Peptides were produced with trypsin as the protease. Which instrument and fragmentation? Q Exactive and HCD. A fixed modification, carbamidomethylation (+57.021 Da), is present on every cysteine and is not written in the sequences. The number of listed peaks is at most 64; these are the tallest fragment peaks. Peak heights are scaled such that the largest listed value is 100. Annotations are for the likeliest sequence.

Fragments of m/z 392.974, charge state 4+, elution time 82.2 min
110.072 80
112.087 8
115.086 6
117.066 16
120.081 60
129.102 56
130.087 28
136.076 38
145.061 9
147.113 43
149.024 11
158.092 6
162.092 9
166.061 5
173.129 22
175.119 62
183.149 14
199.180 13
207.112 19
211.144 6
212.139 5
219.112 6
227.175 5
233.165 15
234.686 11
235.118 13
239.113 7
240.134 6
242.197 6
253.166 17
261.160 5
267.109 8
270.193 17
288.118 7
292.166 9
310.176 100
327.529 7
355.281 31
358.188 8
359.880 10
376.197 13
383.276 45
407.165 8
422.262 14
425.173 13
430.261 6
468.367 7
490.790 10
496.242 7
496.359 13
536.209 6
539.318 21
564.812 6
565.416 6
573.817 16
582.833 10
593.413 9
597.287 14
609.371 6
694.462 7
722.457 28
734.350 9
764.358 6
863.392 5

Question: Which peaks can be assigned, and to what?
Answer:
* 147.113 = y1 +K
* 310.176 = y2 +Y
* 496.242 = y4 +AD
* 597.287 = y5 +T
* 734.350 = y6 +H
* 863.392 = y7 +E
* 227.175 = b2 +LL
* 383.276 = b3 +R
* 496.359 = b4 +I
* 593.413 = b5 +P
* 129.102 = y1-H2O
* 130.087 = y1-NH3
* 292.166 = y2-H2O
* 199.180 = a2
* 355.281 = a3
* 468.367 = a4
* 565.416 = a5
* 183.149 = int. IP-CO
* 211.144 = int. IP
* 239.113 = int. HT
* 242.197 = int. LR-CO
* 267.109 = int. EH
* 270.193 = int. LR
* 288.118 = int. TAD
* 110.072 = Imm-H
* 112.087 = Imm-R-NH3
* 136.076 = Imm-Y

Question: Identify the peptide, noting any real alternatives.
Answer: LLRIPLEHTADYK
P(correct): 99%
Could also be: n/a

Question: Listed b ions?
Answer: b2, b3, b4 and b5.

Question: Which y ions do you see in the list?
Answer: y1, y2, y4, y5, y6 and y7.

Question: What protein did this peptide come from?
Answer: Kinteoplast poly(A) polymerase complex 1 subunit (LtaPh_3228700, A0A640KPE5, Leishmania tarentolae), residues 444 to 456.